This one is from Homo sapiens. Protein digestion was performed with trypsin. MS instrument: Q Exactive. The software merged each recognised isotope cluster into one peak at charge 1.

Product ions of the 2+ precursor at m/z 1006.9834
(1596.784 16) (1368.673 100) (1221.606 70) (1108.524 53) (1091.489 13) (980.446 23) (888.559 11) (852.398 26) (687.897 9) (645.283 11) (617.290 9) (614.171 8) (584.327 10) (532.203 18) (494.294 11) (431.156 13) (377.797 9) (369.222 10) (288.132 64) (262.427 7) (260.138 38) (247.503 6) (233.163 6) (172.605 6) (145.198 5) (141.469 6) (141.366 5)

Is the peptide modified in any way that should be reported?
No, none to report.

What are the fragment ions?
y11 1368.673 | y10 1221.606 | b2 288.132 | y9 1108.524 | a2 260.138 | y7 852.398 | b4 532.203 | y13 1596.784 | y9-17 1091.489 | int. WED 431.156 | b5 645.283 | y4 494.294 | a5 617.290

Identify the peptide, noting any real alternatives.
{"TWEDIFIQQENDSIFK": "99%"}

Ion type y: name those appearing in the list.
y4, y7, y9, y10, y11 and y13.